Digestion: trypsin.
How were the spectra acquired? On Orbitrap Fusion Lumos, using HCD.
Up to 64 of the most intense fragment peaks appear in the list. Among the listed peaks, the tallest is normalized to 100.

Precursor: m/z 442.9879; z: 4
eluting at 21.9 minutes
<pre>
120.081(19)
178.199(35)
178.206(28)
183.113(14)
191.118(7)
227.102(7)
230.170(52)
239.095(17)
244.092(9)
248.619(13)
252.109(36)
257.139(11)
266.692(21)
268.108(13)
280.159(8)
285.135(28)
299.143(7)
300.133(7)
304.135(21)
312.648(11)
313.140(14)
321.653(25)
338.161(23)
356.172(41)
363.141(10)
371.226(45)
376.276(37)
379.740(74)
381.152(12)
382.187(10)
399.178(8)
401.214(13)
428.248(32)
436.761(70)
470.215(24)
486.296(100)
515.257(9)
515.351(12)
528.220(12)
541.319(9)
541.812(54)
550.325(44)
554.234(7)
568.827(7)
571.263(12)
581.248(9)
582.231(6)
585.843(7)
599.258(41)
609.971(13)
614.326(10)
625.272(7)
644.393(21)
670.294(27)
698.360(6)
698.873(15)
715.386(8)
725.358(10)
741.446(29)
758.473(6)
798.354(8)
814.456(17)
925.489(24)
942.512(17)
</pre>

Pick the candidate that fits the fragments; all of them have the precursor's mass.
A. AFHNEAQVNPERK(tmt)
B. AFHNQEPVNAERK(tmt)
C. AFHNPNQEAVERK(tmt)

A: AFHNEAQVNPERK(tmt). In terms of matched b and y ions, the counts are 14 for A, 4 for B and 4 for C.

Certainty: very high, 99%
Interpreted peaks:
486.30	y6++
379.74	y4++
436.76	y5++
541.81	y7-NH3++
230.17	cleaved tag
371.23	y4-NH3++
550.33	y7++
599.26	b5+
356.17	b3+
376.28	y1+
252.11	int. HN
428.25	y5-NH3++
741.45	y4-NH3+
285.14	int. FH
670.29	b6+
470.22	b4+
338.16	b3-H2O+
266.69	y2++
644.39	y3-NH3+
120.08	imm. F
698.87	y10-NH3++
528.22	int. FHNE
515.35	y2-NH3+
381.15	int. HNE
571.26	a5+
257.14	int. FH-CO
363.14	int. HNE-H2O
581.25	b5-H2O+
541.32	y7-H2O++
244.09	int. NE
399.18	int. FHN
798.35	b7+
191.12	a2+
585.84	y8++
300.13	b5++
227.10	int. PE
582.23	b5-NH3+
758.47	y4+